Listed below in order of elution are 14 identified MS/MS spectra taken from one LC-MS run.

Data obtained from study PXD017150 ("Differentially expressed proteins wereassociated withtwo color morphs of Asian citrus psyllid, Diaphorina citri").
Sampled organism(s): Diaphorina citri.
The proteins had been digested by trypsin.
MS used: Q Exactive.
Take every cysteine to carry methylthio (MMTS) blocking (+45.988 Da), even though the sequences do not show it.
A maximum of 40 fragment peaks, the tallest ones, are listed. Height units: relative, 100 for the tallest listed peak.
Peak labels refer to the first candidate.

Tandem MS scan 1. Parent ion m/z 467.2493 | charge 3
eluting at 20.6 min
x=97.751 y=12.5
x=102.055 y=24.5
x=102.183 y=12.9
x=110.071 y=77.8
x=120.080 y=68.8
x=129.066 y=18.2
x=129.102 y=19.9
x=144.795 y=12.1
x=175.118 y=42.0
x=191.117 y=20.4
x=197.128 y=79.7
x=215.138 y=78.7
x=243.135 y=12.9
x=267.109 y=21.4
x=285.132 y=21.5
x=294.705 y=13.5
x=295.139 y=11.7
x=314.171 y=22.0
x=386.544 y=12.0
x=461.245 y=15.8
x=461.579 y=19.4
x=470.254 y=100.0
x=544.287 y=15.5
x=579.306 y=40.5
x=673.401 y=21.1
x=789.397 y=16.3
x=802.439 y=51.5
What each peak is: [(175.118, "y1 +R"), (673.401, "y5"), (802.439, "y6 +E"), (470.254, "y7^2+ +H"), (579.306, "y9^2+ +AF"), (243.135, "b2 +EI"), (314.171, "b3 +A"), (461.245, "b4 +F"), (102.055, "a1"), (215.138, "a2"), (461.579, "precursor-NH3^3+"), (267.109, "int HE"), (110.071, "H immonium"), (120.080, "F immonium")]
Proposed peptide: EIAFHEEQIKR
Probability correct: 0.99
Alternative assignments: none
Mods: none
Share of listed intensity explained: 69%
Neutral mass: 1398.726 Da

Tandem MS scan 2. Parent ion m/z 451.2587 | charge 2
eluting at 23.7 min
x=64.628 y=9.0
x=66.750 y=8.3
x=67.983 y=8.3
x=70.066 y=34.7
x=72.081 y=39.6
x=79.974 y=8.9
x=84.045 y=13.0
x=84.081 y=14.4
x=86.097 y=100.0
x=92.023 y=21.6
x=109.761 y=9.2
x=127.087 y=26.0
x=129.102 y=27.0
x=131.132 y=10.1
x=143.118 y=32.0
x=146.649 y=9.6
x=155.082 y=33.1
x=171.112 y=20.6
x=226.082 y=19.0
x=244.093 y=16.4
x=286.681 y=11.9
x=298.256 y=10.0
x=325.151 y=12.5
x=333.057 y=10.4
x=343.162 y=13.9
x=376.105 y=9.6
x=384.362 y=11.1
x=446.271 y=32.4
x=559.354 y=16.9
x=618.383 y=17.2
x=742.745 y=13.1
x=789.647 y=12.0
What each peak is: [(446.271, "y4"), (559.354, "y5 +L"), (244.093, "b2 +EN"), (343.162, "b3 +V"), (226.082, "b2-H2O"), (325.151, "b3-H2O"), (72.081, "V immonium"), (84.045, "E-H2O immonium"), (86.097, "L/I immonium")]
Proposed peptide: ENVLAVTR
Probability correct: 0.90
Alternative assignments: none
Mods: none
Share of listed intensity explained: 42%
Neutral mass: 900.503 Da

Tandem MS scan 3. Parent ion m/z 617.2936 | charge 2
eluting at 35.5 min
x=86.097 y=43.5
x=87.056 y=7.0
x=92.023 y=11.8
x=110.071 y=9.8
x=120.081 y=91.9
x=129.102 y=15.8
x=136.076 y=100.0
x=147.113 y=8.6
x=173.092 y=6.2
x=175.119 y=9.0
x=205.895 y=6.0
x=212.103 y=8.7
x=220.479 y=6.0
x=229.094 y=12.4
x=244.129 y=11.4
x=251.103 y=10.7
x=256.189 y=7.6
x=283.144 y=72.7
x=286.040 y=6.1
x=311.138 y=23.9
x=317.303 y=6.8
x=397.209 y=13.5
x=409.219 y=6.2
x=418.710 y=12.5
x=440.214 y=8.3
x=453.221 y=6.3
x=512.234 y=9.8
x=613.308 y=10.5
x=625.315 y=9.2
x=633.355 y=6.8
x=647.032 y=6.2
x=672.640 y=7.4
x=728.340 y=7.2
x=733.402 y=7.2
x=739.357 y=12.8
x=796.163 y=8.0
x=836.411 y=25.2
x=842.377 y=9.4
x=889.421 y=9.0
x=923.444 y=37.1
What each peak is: [(147.113, "y1 +K"), (397.209, "y3 +YS"), (512.234, "y4 +D"), (625.315, "y5 +I"), (739.357, "y6 +N"), (836.411, "y7 +P"), (418.710, "y7^2+"), (923.444, "y8 +S"), (311.138, "b2 +FY"), (129.102, "y1-H2O"), (453.221, "y8-H2O^2+"), (283.144, "a2"), (212.103, "int PN"), (251.103, "int YS"), (440.214, "int PNID"), (86.097, "L/I immonium"), (87.056, "N immonium"), (120.081, "F immonium"), (136.076, "Y immonium")]
Proposed peptide: FYSPNIDYSK
Probability correct: 0.99
Alternative assignments: none
Mods: none
Share of listed intensity explained: 75%
Neutral mass: 1232.573 Da

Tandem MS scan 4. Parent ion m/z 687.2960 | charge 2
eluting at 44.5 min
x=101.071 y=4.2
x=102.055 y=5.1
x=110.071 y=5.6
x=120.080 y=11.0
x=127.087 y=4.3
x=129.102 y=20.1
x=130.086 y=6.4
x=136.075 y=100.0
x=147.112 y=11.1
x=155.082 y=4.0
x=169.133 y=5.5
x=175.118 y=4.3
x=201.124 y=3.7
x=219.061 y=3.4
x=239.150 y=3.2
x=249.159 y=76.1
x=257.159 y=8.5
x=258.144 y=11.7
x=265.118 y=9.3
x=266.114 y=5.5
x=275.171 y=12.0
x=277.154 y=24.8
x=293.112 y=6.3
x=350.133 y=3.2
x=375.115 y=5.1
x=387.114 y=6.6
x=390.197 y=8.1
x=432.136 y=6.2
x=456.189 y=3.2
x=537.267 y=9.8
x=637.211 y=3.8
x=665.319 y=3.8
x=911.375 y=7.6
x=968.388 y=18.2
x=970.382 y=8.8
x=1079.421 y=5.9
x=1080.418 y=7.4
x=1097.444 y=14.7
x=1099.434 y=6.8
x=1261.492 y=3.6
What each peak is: [(147.112, "y1 +K"), (275.171, "y2 +Q"), (390.197, "y3 +D"), (537.267, "y4 +F"), (665.319, "y5 +Q"), (911.375, "y7 +PC"), (456.189, "y7^2+"), (968.388, "y8 +G"), (1097.444, "y9 +E"), (277.154, "b2 +IY"), (1099.434, "b9"), (129.102, "y1-H2O"), (130.086, "y1-NH3"), (257.159, "y2-H2O"), (258.144, "y2-NH3"), (1079.421, "y9-H2O"), (1080.418, "y9-NH3"), (249.159, "a2"), (127.087, "int GP-CO"), (155.082, "int GP"), (265.118, "int YE-CO"), (293.112, "int YE"), (350.133, "int YEG"), (375.115, "int PCQ"), (432.136, "int GPCQ"), (637.211, "int PCQFD"), (101.071, "Q immonium"), (102.055, "E immonium"), (120.080, "F immonium"), (136.075, "Y immonium")]
Proposed peptide: IYEGPCQFDQK
Probability correct: 0.99
Alternative assignments: none
Mods: only the fixed ones
Share of listed intensity explained: 89%
Neutral mass: 1372.577 Da

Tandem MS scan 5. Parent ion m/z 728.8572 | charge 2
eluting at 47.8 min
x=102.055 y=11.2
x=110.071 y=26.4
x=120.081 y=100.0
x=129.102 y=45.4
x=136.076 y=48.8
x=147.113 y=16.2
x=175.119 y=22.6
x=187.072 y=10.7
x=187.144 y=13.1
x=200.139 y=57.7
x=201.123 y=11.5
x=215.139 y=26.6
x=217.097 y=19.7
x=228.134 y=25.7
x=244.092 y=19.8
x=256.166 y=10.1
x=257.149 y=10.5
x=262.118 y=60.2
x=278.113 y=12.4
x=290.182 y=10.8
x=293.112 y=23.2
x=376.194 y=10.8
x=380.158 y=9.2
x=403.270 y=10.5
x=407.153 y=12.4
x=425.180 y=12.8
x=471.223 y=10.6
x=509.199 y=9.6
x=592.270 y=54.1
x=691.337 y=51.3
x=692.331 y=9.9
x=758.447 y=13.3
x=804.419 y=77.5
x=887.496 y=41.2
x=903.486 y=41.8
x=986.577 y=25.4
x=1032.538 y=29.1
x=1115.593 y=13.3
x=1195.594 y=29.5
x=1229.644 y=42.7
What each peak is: [(175.119, "y1 +R"), (376.194, "y3 +SN"), (592.270, "y5 +SE"), (691.337, "y6 +V"), (804.419, "y7 +L"), (903.486, "y8 +V"), (1032.538, "y9 +E"), (1195.594, "y10 +Y"), (262.118, "b2 +FN"), (425.180, "b3 +Y"), (278.113, "int NY"), (293.112, "int YE"), (407.153, "int NYE"), (102.055, "E immonium"), (120.081, "F immonium"), (136.076, "Y immonium")]
Proposed peptide: FNYEVLVSESNR
Probability correct: 0.99
Alternative assignments: none
Mods: none
Share of listed intensity explained: 55%
Neutral mass: 1455.700 Da

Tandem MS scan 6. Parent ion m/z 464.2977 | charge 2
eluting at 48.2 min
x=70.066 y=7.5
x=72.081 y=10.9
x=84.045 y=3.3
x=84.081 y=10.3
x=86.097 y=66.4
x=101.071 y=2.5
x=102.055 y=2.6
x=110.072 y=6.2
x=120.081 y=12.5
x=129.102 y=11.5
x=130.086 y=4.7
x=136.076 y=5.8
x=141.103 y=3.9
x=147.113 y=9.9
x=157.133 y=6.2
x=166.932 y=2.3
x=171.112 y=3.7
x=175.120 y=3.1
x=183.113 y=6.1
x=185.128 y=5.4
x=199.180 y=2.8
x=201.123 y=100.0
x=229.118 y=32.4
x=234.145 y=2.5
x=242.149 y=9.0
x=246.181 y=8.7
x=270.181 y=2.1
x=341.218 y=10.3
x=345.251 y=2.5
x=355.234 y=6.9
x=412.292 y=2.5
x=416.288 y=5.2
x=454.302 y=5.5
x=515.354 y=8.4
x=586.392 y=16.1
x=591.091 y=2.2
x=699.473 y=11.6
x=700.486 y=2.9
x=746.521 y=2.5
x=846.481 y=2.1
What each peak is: [(147.113, "y1 +K"), (246.181, "y2 +V"), (345.251, "y3 +V"), (416.288, "y4 +A"), (515.354, "y5 +V"), (586.392, "y6 +A"), (699.473, "y7 +L"), (229.118, "b2 +DL"), (129.102, "y1-H2O"), (130.086, "y1-NH3"), (201.123, "a2"), (157.133, "int LA-CO"), (171.112, "int AV"), (185.128, "int LA"), (242.149, "int AVA"), (270.181, "int VAV"), (341.218, "int AVAV"), (355.234, "int LAVA"), (72.081, "V immonium"), (84.081, "K-NH3 immonium"), (86.097, "L/I immonium")]
Proposed peptide: DLLAVAVVK
Probability correct: 0.99
Alternative assignments: none
Mods: none
Share of listed intensity explained: 81%
Neutral mass: 926.581 Da

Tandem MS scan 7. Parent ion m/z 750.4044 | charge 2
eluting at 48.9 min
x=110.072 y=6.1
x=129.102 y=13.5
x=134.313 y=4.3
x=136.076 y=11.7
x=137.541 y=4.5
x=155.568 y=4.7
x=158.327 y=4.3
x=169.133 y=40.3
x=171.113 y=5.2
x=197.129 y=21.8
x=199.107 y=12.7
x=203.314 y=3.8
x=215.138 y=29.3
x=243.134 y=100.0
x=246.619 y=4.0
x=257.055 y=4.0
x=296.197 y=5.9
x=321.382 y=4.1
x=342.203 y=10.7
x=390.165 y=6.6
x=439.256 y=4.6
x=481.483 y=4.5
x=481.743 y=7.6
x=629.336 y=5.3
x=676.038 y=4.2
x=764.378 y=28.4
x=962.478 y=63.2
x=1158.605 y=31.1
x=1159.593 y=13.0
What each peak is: [(764.378, "y6"), (962.478, "y8 +PT"), (481.743, "y8^2+"), (1158.605, "y10 +PV"), (629.336, "y11^2+ +V"), (243.134, "b2 +IE"), (342.203, "b3 +V"), (439.256, "b4 +P"), (129.102, "y1-H2O"), (215.138, "a2"), (169.133, "int VP-CO"), (171.113, "int PT-CO"), (197.129, "int VP"), (199.107, "int PT"), (296.197, "int VPV"), (390.165, "int PYE"), (136.076, "Y immonium")]
Proposed peptide: IEVPVPTPYEVEK
Probability correct: 0.90
Alternative assignments: none
Mods: none
Share of listed intensity explained: 87%
Neutral mass: 1498.794 Da

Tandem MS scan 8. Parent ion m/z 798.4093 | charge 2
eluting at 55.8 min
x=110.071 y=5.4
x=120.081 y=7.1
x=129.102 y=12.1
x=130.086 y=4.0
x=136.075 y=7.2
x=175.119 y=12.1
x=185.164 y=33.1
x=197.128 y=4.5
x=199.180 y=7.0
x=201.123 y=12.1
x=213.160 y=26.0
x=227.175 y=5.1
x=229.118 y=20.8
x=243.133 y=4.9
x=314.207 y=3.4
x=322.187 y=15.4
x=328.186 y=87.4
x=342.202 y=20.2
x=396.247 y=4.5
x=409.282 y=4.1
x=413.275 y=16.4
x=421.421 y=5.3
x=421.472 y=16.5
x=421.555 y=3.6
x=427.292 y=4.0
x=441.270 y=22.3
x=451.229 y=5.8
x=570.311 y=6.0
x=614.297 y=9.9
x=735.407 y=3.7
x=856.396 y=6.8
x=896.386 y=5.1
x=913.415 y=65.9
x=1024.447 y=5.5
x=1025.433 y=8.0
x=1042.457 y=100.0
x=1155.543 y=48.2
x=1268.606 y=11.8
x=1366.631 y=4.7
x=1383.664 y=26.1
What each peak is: [(175.119, "y1 +R"), (322.187, "y2 +F"), (451.229, "y3 +E"), (614.297, "y4 +Y"), (856.396, "y6 +NQ"), (913.415, "y7 +G"), (1042.457, "y8 +E"), (1155.543, "y9 +I"), (1383.664, "y11 +DL"), (213.160, "b2 +VL"), (328.186, "b3 +D"), (441.270, "b4 +L"), (896.386, "y7-NH3"), (1024.447, "y8-H2O"), (1025.433, "y8-NH3"), (1366.631, "y11-NH3"), (185.164, "a2"), (413.275, "a4"), (199.180, "int LI-CO"), (201.123, "int LD-CO"), (227.175, "int LI"), (229.118, "int LD"), (243.133, "int IE"), (342.202, "int LDL"), (120.081, "F immonium"), (136.075, "Y immonium")]
Proposed peptide: VLDLIEGNQYEFR
Probability correct: 0.99
Alternative assignments: none
Mods: none
Share of listed intensity explained: 87%
Neutral mass: 1594.804 Da

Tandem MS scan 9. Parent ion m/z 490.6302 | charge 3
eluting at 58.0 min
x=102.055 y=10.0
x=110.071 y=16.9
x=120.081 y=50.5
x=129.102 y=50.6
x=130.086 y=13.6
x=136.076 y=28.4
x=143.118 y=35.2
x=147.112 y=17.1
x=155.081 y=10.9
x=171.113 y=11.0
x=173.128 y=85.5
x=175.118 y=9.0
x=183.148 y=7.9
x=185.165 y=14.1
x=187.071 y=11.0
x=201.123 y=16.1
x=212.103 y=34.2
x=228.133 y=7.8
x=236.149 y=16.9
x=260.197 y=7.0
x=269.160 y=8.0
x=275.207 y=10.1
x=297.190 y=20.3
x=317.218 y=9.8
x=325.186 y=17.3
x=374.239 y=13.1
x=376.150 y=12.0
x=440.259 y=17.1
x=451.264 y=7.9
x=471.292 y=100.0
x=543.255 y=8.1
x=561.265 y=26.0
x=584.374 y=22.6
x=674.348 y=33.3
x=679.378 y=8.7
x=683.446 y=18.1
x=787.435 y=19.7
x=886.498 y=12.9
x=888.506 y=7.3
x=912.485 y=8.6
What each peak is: [(147.112, "y1 +K"), (260.197, "y2 +L"), (317.218, "y3 +G"), (374.239, "y4 +G"), (471.292, "y5 +P"), (236.149, "y5^2+"), (584.374, "y6 +L"), (683.446, "y7 +V"), (561.265, "b5"), (674.348, "b6 +I"), (787.435, "b7 +L"), (886.498, "b8 +V"), (129.102, "y1-H2O"), (130.086, "y1-NH3"), (543.255, "b5-H2O"), (143.118, "int GL-CO"), (155.081, "int GP"), (171.113, "int GL"), (212.103, "int PGG"), (228.133, "int GGL"), (325.186, "int LPGG"), (376.150, "int PYD"), (136.076, "Y immonium")]
Proposed peptide: KGPYDILVLPGGLK
Probability correct: 0.99
Alternative assignments: none
Mods: none
Share of listed intensity explained: 63%
Neutral mass: 1468.869 Da

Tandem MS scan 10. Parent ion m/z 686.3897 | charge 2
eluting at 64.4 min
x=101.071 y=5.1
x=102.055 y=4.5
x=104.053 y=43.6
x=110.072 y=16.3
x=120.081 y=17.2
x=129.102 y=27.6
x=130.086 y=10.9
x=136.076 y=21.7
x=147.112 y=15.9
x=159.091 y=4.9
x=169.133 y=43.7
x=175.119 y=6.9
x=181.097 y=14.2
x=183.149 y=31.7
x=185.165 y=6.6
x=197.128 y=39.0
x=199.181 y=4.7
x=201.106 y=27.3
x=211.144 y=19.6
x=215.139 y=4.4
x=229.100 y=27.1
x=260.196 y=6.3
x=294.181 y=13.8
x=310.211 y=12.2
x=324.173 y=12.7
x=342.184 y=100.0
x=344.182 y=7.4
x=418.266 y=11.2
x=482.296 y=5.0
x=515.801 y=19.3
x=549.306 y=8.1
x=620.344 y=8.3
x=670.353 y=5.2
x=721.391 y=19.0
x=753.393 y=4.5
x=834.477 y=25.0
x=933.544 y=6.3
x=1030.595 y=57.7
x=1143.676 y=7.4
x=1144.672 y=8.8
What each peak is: [(147.112, "y1 +K"), (260.196, "y2 +L"), (418.266, "y4 +GT"), (549.306, "y5 +M"), (620.344, "y6 +A"), (721.391, "y7 +T"), (834.477, "y8 +I"), (933.544, "y9 +V"), (1030.595, "y10 +P"), (515.801, "y10^2+"), (1143.676, "y11 +L"), (229.100, "b2 +MP"), (342.184, "b3 +L"), (129.102, "y1-H2O"), (130.086, "y1-NH3"), (324.173, "b3-H2O"), (201.106, "a2"), (169.133, "int PV-CO"), (183.149, "int PL-CO"), (197.128, "int PV"), (211.144, "int PL"), (215.139, "int IT"), (310.211, "int LPV"), (482.296, "int PVITA"), (104.053, "M immonium"), (1144.672, "y11 13C")]
Proposed peptide: MPLPVITAMGTLK
Probability correct: 0.99
Alternative assignments: none
Mods: none
Share of listed intensity explained: 82%
Neutral mass: 1370.765 Da

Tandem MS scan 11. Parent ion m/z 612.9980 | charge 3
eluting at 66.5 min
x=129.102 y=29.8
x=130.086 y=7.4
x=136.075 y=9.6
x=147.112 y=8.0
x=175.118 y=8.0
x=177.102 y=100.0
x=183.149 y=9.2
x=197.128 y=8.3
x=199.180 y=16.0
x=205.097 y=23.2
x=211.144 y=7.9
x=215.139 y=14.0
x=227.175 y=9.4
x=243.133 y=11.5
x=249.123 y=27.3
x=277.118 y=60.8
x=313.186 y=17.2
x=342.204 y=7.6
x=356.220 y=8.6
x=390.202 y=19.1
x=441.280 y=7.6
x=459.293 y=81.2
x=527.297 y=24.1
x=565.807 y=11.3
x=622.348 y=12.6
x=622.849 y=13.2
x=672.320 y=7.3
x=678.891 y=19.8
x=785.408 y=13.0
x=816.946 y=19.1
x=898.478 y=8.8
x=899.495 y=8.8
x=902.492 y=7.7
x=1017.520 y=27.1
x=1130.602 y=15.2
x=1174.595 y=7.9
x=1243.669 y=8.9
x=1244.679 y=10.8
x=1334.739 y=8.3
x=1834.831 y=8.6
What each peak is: [(147.112, "y1 +K"), (459.293, "y4 +PSK"), (902.492, "y8"), (1017.520, "y9 +D"), (1130.602, "y10 +L"), (565.807, "y10^2+"), (622.348, "y11^2+ +L"), (678.891, "y12^2+ +I"), (816.946, "y14^2+ +FE"), (205.097, "b2 +GF"), (129.102, "y1-H2O"), (130.086, "y1-NH3"), (441.280, "y4-H2O"), (177.102, "a2"), (199.180, "int IL-CO"), (215.139, "int EI-CO"), (227.175, "int IL"), (243.133, "int EI"), (249.123, "int FE-CO"), (277.118, "int FE"), (313.186, "int PSK"), (342.204, "int LLD"), (356.220, "int EIL"), (390.202, "int FEI"), (622.849, "y11^2+ 13C")]
Proposed peptide: GFFEILLDAEKDPSKK
Probability correct: 0.99
Alternative assignments: none
Mods: none
Share of listed intensity explained: 79%
Neutral mass: 1835.972 Da

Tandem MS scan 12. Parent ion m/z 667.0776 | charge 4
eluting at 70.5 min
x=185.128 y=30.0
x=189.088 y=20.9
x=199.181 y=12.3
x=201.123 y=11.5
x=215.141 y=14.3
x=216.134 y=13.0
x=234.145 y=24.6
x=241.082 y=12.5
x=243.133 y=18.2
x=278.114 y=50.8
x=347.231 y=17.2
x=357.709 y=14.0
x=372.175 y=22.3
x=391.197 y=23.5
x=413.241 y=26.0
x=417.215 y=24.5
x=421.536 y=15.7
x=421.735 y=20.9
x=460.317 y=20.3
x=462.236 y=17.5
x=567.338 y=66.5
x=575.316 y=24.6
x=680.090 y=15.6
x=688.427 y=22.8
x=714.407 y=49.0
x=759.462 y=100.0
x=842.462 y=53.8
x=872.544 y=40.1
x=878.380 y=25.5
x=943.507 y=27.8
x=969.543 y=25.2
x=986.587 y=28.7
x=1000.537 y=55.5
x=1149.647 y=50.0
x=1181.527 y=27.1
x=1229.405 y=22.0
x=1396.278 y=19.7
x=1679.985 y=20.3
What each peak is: [(567.338, "y5"), (714.407, "y6 +F"), (357.709, "y6^2+"), (842.462, "y8 +GA"), (421.735, "y8^2+"), (943.507, "y9 +T"), (1000.537, "y10 +G"), (189.088, "b2 +TS"), (1181.527, "b10"), (372.175, "int LEE")]
Proposed peptide: TSSVYDHYDILEEIGTGAFGVVHR
Probability correct: 0.90
Alternative assignments: none
Mods: none
Share of listed intensity explained: 33%
Neutral mass: 2664.281 Da
Likely also present: AIYNLADLLISK/2 at m/z 667.39, with b2 185.128, y2 234.145, y3 347.231, y4 460.317, b4 462.236, y6 688.427, y7 759.462, y8 872.544, y9 986.587

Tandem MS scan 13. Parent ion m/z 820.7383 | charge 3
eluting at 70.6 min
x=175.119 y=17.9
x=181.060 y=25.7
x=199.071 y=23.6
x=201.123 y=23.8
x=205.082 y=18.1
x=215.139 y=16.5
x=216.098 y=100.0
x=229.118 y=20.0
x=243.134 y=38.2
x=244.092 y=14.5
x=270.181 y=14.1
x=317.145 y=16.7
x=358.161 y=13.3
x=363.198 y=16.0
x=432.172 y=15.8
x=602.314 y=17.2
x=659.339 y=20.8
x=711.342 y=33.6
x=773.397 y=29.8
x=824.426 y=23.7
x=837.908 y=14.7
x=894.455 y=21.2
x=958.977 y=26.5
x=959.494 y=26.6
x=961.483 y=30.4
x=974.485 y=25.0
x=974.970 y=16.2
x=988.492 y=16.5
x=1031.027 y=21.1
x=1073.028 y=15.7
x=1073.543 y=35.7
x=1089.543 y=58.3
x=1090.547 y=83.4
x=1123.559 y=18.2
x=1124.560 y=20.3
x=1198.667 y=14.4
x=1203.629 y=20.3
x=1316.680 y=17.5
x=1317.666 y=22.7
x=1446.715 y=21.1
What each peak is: [(175.119, "y1 +R"), (363.198, "y3 +TS"), (711.342, "y6 +NAY"), (824.426, "y7 +L"), (961.483, "y8 +H"), (1089.543, "y10 +GA"), (1316.680, "y12 +NI"), (216.098, "b2 +SQ"), (317.145, "b3 +T"), (432.172, "b4 +D"), (199.071, "b2-NH3"), (958.977, "b18-H2O^2+"), (358.161, "int DLE")]
Proposed peptide: SQTDLELEVENIGAHLNAYTSR
Probability correct: 0.90
Alternative assignments: none
Mods: none
Share of listed intensity explained: 38%
Neutral mass: 2459.193 Da

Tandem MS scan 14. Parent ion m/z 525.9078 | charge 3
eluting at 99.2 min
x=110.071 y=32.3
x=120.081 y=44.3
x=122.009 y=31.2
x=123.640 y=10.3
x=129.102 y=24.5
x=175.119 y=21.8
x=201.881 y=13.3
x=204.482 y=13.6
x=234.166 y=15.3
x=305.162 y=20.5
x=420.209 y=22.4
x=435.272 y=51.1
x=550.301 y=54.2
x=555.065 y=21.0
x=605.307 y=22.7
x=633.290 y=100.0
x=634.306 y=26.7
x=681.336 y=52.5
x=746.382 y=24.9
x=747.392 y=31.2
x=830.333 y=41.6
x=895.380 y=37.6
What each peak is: [(175.119, "y1 +R"), (435.272, "y3 +LF"), (550.301, "y4 +D"), (681.336, "y5 +M"), (830.333, "y6 +C"), (633.290, "b5"), (746.382, "b6 +L"), (895.380, "b7 +C"), (305.162, "y2-NH3"), (605.307, "a5"), (120.081, "F immonium")]
Proposed peptide: ARFEELCMDLFR
Probability correct: 0.99
Alternative assignments: none
Mods: only the fixed ones
Share of listed intensity explained: 66%
Neutral mass: 1574.702 Da